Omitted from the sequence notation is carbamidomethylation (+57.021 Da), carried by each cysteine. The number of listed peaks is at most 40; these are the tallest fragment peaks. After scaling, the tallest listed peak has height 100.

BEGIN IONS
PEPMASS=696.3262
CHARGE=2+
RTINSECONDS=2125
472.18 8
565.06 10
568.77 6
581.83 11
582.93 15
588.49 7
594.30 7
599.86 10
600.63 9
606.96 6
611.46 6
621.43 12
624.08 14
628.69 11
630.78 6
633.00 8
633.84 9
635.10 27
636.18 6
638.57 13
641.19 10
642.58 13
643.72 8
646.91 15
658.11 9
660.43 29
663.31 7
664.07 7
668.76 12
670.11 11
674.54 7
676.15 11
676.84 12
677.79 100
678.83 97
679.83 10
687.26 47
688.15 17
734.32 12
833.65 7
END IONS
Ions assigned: [(472.18, "y3"), (635.10, "y4"), (636.18, "y4 isotope"), (641.19, "b6-NH3"), (658.11, "b6"), (687.26, "parent-H2O 2+"), (734.32, "y5")]
Candidate: TNTNNLVYHCR (prob. 90%)
Modifications: only the fixed ones; Monoisotopic mass: 1390.6412 Da; Precursor mass error: -2.4 ppm; Matched intensity: 19%; Bonds covered: 3 of 10; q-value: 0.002; Precursor neutral mass: 1390.638 Da; Order not fixed by the main ion series: T1-L6, H9-R11

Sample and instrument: Organism(s): Pieris rapae rapae. Recorded for this sample: health: wild-caught adult male. Enzyme used for proteolysis: trypsin. Instrument = Orbitrap Fusion Lumos; fragmentation = CID. Fragments were measured at unit resolution, so match them within 0.5 m/z.